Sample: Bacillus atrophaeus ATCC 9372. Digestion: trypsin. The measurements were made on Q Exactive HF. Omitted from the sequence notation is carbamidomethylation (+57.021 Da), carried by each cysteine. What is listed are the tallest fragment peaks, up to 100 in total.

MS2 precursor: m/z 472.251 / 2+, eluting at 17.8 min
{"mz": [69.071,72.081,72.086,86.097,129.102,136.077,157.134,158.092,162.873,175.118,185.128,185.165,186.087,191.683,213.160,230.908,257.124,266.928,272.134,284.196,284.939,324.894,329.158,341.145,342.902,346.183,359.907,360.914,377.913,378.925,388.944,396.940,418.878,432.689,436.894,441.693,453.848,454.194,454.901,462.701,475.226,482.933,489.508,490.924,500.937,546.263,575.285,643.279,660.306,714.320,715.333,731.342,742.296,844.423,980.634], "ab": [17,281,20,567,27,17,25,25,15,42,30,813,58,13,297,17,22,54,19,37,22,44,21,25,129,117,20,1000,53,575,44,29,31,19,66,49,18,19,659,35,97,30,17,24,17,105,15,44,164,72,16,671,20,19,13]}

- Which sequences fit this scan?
  VIANAEGNR (very high)

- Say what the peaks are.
    185.17 a2
  731.34 y7
  86.10 L/I immonium
  213.16 b2
  72.08 V immonium
  660.31 y6
  346.18 y3
  546.26 y5
  475.23 y4
  714.32 y7-NH3
  186.09 int. AN
  643.28 y6-NH3
  175.12 y1
  284.20 b3
  185.13 int. IA
  158.09 y1-NH3
  157.13 int. IA-CO
  257.12 int. ANA
  329.16 y3-NH3
  272.13 y2-NH3
  844.42 y8

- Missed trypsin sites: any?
  Zero missed sites.

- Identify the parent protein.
  Chaperone protein DnaK (dnaK, A0ABN3ZBE7), residues 26 to 34.

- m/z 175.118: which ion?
  m/z 175.118 is due to y1, that is, the last residue (R), charge 1+.

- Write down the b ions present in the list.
  b2 and b3.